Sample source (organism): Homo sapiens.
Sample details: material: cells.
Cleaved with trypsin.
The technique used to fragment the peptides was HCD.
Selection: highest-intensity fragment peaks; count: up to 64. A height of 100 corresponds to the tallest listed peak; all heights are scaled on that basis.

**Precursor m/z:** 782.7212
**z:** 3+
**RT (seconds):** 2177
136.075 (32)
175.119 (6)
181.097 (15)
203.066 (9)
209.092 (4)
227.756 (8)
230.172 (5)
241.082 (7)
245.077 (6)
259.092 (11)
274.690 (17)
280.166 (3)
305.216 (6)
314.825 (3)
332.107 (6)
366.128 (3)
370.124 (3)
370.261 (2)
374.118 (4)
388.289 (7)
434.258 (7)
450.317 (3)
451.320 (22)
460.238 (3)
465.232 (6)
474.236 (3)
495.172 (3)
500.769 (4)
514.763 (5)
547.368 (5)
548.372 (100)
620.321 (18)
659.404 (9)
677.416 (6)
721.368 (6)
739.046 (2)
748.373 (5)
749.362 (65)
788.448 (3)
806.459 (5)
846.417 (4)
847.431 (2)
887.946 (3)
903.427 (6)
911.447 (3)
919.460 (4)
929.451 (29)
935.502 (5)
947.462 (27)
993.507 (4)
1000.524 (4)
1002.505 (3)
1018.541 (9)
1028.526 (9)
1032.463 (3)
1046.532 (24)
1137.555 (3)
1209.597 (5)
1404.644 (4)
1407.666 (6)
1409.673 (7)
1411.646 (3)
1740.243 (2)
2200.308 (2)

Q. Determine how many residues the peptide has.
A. 15 amino acid residues.

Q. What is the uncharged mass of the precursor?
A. M = (m/z − 1.00728) × 3 = 2345.142 Da.

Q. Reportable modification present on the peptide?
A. Modified: yes (a TMTpro tag on the N-terminus and a TMTpro tag on K15).

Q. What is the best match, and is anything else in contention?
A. [TMTpro]-EGEEPTVYSDEEEPK[TMTpro] (99%)

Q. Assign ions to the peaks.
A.
- immonium Y, 136.08
- int. SD, 203.07
- int. EE-H2O, 241.08
- int. DE, 245.08
- int. EE, 259.09
- y2++, 274.69
- intact tag, 305.22
- int. SDE, 332.11
- int. YSD, 366.13
- int. DEE, 374.12
- b1, 434.26
- y1, 451.32
- int. YSDE, 495.17
- y2, 548.37
- b3, 620.32
- y3-H2O, 659.40
- y3, 677.42
- a4, 721.37
- b4, 749.36
- y4-H2O, 788.45
- y4, 806.46
- b5, 846.42
- b6-H2O, 929.45
- y5, 935.50
- b6, 947.46
- a7, 1018.54
- b7-H2O, 1028.53
- b7, 1046.53
- y7, 1137.56
- b8, 1209.60
- b10, 1411.65

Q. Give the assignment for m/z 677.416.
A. Ion y3 is the peak at m/z 677.416: the last 3 residues (EPK), charge 1+.

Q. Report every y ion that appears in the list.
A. y1, y2, y3, y4, y5 and y7.